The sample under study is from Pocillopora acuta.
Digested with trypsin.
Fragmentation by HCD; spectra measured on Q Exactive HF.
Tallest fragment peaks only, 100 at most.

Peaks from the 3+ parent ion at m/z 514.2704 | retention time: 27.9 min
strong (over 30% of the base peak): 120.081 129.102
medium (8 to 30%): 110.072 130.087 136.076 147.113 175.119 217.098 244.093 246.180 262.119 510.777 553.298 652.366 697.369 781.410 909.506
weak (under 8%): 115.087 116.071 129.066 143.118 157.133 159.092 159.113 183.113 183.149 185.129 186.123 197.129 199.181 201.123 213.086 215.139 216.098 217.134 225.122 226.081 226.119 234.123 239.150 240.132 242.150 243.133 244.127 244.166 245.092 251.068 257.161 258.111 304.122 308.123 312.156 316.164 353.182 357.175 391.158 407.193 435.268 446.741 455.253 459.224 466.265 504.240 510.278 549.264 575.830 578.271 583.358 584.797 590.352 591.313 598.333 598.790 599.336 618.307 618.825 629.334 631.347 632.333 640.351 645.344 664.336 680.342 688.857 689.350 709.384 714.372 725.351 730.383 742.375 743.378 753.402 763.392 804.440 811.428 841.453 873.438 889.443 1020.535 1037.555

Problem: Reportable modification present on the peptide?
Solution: No, none to report.

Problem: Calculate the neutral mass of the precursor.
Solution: The m/z less the proton mass (1.00728), all multiplied by 3, is 1539.789 Da.

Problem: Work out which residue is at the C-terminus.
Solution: Lysine [K].

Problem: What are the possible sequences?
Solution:
* FNEIQKEVSGYVK (0.99)

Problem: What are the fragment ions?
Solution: 120.08: imm. F; 129.10: y1-H2O; 136.08: imm. Y; 553.30: y5; 147.11: y1; 697.37: y12^2+; 781.41: y7; 652.37: y6; 262.12: b2; 909.51: y8; 130.09: y1-NH3; 244.09: internal-NE; 510.78: y9-NH3^2+; 246.18: y2; 245.09: b2-NH3; 215.14: internal-EI-CO; 743.38: b6-NH3; 308.12: internal-SGY; 640.35: y11^2+; 631.35: y11-H2O^2+; 510.28: y9-H2O^2+; 466.27: y4; 391.16: b3; 575.83: y10^2+; 1037.56: y9; 763.39: y7-H2O; 226.12: internal-VSG-H2O; 1020.54: y9-NH3; 242.15: internal-IQ; 357.18: internal-NEI; 455.25: y8^2+; 407.19: internal-VSGY; 216.10: internal-NE-CO; 244.13: internal-VSG; 234.12: a2; 225.12: y4-NH3^2+; 889.44: b7; 446.74: y8-NH3^2+; 243.13: internal-EI; 226.08: internal-NE-H2O; 504.24: b4; 257.16: internal-QK

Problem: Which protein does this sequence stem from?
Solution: Elongation factor 1-alpha (EF1-alpha, Q2V085, Pocillopora damicornis), residues 167 to 179 (other genes whose proteins hold it: 1).

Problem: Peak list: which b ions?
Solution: b2, b3, b4 and b7.